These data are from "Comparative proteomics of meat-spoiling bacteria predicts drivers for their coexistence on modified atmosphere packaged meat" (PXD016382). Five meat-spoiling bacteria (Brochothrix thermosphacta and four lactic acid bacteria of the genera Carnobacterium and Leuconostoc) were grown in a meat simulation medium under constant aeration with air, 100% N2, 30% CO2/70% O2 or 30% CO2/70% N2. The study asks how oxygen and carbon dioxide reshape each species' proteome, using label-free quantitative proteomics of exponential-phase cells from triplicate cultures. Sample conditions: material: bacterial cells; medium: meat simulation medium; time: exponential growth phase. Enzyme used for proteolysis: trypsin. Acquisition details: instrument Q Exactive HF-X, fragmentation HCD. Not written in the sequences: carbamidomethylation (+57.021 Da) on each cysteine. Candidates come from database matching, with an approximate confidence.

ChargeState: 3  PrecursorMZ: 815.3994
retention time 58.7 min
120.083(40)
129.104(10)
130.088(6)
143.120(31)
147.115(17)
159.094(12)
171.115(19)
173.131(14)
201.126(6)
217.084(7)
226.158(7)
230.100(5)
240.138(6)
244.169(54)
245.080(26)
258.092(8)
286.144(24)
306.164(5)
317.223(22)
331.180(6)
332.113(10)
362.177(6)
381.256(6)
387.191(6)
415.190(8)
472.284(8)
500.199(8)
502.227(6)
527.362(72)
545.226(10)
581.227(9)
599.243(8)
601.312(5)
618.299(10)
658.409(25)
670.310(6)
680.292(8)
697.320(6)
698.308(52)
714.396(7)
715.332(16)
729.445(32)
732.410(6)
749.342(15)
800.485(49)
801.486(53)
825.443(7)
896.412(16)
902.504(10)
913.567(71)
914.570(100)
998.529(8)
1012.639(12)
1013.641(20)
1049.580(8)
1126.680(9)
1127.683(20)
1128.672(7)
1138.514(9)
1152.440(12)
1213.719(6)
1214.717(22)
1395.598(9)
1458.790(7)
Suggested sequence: EKDFVILGFPCNQFMMQDPK - 90%
Precursor error: +15.9 ppm
Share of listed intensity explained: 27%
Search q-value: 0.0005
Source protein: Glutathione peroxidase (CKN69_00690, A0A2R7ZY97)
Species: Carnobacterium divergens
Order not shown by the fragments: E1-I6, L7-G8, P10-C11, N12-Q13, M16-D18
Fragment annotation:
120.083(40) "immonium F"
129.104(10) "y1-H2O"
130.088(6) "y1-NH3"
143.120(31) "unassigned"
147.115(17) "y1"
159.094(12) "unassigned"
171.115(19) "unassigned"
173.131(14) "unassigned"
201.126(6) "unassigned"
217.084(7) "unassigned"
226.158(7) "y2-H2O"
230.100(5) "unassigned"
240.138(6) "b2-H2O"
244.169(54) "y2"
245.080(26) "unassigned"
258.092(8) "unassigned"
286.144(24) "unassigned"
306.164(5) "unassigned"
317.223(22) "unassigned"
331.180(6) "unassigned"
332.113(10) "unassigned"
362.177(6) "int DFV"
381.256(6) "unassigned"
387.191(6) "unassigned"
415.190(8) "unassigned"
472.284(8) "unassigned"
500.199(8) "int PCNQ"
502.227(6) "unassigned"
527.362(72) "unassigned"
545.226(10) "unassigned"
581.227(9) "unassigned"
599.243(8) "unassigned"
601.312(5) "b5-H2O"
618.299(10) "y5"
658.409(25) "unassigned"
670.310(6) "unassigned"
680.292(8) "unassigned"
697.320(6) "unassigned"
698.308(52) "y11^2"
714.396(7) "b6-H2O"
715.332(16) "unassigned"
729.445(32) "unassigned"
732.410(6) "b6"
749.342(15) "y6"
800.485(49) "unassigned"
801.486(53) "unassigned"
825.443(7) "unassigned"
896.412(16) "y7"
902.504(10) "b8"
913.567(71) "unassigned"
914.570(100) "unassigned"
998.529(8) "unassigned"
1012.639(12) "unassigned"
1013.641(20) "unassigned"
1049.580(8) "b9"
1126.680(9) "unassigned"
1127.683(20) "unassigned"
1128.672(7) "unassigned"
1138.514(9) "y9"
1152.440(12) "unassigned"
1213.719(6) "unassigned"
1214.717(22) "unassigned"
1395.598(9) "y11"
1458.790(7) "unassigned"
Further peaks fit a co-eluting peptide: GIDESNVLAAMPIGIK/2 at m/z 814.45, with b2 171.115, b3 286.144, y3 317.223, b4 415.190, y5 527.362, b7 715.332, y7 729.445, y8 800.485, y9 913.567, y10 1012.639, y11 1126.680, y12 1213.719